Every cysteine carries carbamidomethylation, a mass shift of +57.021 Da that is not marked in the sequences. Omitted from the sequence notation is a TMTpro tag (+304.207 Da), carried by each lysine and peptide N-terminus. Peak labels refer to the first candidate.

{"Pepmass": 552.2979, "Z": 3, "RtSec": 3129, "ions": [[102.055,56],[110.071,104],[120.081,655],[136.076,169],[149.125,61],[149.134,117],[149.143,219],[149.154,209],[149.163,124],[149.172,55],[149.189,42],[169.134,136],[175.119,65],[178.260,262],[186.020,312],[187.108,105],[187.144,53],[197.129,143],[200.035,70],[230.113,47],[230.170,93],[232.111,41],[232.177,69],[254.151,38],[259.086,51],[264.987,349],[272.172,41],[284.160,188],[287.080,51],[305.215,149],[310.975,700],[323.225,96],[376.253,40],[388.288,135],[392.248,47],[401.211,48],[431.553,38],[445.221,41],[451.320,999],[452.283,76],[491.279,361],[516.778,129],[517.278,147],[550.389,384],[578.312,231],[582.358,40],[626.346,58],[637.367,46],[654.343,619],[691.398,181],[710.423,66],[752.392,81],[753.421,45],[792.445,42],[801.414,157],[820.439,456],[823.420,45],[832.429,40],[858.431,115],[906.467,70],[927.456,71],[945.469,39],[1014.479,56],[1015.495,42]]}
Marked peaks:
y_1 451.320
y_2 550.389
y_3 710.423
b_1 376.253
b_2 491.279
b_3 654.343
b_4 801.414
b_5 858.431
b_6 945.469
b_6-H2O 927.456
a_3 626.346
immonium F 120.081
immonium Y 136.076
cleaved tag 305.215
Sequences that fit:
  ADYFGSCVK (99%)
Mods: only the fixed ones
Error: +2.2 ppm
Bond coverage: 8 of 8
Source protein: LIM domain-containing protein 1 (Limd1, Q9QXD8)
Taxon: Mus musculus

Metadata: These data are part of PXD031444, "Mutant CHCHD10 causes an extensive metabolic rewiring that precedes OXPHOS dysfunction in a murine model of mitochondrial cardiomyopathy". This sample is of Mus musculus origin. Enzymatic digestion was performed using trypsin. Instrument and fragmentation method: Orbitrap Fusion Lumos, HCD.